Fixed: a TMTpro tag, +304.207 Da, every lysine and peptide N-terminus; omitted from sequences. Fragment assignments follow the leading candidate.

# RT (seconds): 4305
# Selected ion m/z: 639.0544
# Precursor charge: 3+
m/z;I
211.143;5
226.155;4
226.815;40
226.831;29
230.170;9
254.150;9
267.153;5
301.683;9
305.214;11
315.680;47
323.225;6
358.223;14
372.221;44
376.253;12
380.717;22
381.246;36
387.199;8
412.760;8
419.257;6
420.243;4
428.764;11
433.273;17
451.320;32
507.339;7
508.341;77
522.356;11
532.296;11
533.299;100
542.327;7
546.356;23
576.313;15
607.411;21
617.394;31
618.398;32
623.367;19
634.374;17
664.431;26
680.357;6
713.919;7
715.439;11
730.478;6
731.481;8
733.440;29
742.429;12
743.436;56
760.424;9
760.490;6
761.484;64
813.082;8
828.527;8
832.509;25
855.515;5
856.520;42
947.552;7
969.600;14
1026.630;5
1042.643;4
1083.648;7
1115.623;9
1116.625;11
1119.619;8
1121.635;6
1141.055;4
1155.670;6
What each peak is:
y1: 451.320
y2: 508.341
y3: 623.367
y4: 760.424
y4²⁺: 380.717
y7: 1083.648
y7²⁺: 542.327
b3: 634.374
b4: 733.440
b5: 832.509
b7: 1042.643
internal PLIHN(deam): 576.313
intact tag: 305.214
Rank 1: SEIVVPLIHN(deam)GK, almost certain
Mods: deamidation on N10
Cleavages seen: 8 of 11
Protein: GAF domain-containing protein (Bd3517, Q6MHM4)
Position in protein: 113-124
Species: Bdellovibrio bacteriovorus
Neutral mass: 1914.141 Da

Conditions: Enzymatic digestion was performed using trypsin. Instrument used: Orbitrap Fusion Lumos.